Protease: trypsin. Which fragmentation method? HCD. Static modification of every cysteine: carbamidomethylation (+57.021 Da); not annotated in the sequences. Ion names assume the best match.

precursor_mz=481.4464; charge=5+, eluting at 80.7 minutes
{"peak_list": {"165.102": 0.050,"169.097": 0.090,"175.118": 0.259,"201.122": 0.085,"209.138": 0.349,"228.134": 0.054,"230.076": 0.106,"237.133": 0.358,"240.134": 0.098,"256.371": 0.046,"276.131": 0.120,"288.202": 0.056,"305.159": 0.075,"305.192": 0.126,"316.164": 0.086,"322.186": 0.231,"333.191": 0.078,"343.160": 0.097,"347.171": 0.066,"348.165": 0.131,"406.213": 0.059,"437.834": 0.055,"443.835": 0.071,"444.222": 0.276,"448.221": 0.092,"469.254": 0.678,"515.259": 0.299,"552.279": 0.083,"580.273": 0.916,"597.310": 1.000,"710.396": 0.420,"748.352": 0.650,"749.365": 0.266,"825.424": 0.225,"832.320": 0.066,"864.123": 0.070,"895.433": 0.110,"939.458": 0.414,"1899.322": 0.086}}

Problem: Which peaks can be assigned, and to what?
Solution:
  175.12 y1+
  322.19 y2+
  469.25 y3+
  597.31 y4+
  710.40 y5+
  825.42 y6+
  939.46 y7+
  237.13 b2+
  580.27 b5+
  748.35 b7+
  895.43 b8+
  448.22 b8++
  305.16 y2-NH3+
  348.17 b3-H2O+
  209.14 a2+
  552.28 a5+
  169.10 PA internal
  201.12 SL internal
  228.13 LN internal
  230.08 ND internal
  276.13 FQ internal
  316.16 PAF internal
  343.16 LND internal
  347.17 AFQ internal
  444.22 PAFQ internal
  515.26 PAFQA internal

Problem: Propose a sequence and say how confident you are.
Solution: HVEDVPAFQALGSLNDLQFFR
Assignment confidence: firm, 99%
Runners-up: none

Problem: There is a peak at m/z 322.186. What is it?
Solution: That's y2+ at m/z 322.186, in other words the last 2 residues (FR), charge 1+.

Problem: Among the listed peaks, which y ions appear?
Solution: y1, y2, y3, y4, y5, y6 and y7.